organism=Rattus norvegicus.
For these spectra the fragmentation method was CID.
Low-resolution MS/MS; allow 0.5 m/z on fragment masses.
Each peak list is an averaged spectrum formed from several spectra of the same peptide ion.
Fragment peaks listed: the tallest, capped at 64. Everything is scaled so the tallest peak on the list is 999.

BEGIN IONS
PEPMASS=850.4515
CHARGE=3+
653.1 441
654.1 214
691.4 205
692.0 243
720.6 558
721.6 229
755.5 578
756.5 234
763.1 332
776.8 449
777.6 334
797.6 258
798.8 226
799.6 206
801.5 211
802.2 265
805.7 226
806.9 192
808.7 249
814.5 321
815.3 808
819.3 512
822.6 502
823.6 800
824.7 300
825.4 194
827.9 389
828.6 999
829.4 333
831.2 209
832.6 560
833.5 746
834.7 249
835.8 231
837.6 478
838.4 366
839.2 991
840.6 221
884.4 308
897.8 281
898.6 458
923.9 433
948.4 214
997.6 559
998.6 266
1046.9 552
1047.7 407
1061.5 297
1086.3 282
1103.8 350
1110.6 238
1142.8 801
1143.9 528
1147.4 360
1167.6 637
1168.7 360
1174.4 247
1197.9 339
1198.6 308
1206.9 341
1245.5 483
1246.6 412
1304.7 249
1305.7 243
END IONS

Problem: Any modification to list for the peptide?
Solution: No reportable modification.

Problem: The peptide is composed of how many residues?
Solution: 22 residues.

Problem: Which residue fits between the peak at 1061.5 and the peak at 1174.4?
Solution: Subtraction gives 112.9, which matches the residue mass of leucine or isoleucine (L/I) (113.1).

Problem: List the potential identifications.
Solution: HQNFYEELLAHGILEPLTSPIK
ID confidence: 99%
Next best: nothing close

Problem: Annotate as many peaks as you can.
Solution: 755.5 [y7], 884.4 [y8], 997.6 [y9], 1110.6 [y10], 1167.6 [y11], 1304.7 [y12], 653.1 [y12 2+], 801.5 [y15 2+], 1142.8 [y20 2+], 1206.9 [y21 2+], 819.3 [b6], 948.4 [b7], 1061.5 [b8], 1174.4 [b9], 1245.5 [b10], 692.0 [b11 2+], 720.6 [b12 2+], 776.8 [b13 2+], 833.5 [b14 2+], 897.8 [b15 2+], 756.5 [y7 M+1], 998.6 [y9 M+1], 1168.7 [y11 M+1], 1246.6 [b10 M+1], 1305.7 [y12 M+1]

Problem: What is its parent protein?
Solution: Renalase (Rnls, Q5U2W9), residues 73 to 94.

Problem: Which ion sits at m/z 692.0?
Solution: Ion: b11 2+. m/z: 692.0. Corresponds to the first 11 residues (HQNFYEELLAH), charge 2+.

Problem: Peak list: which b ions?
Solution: b6, b7, b8, b9, b10, b11, b12, b13, b14 and b15.

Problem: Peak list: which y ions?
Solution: y7, y8, y9, y10, y11, y12, y15, y20 and y21.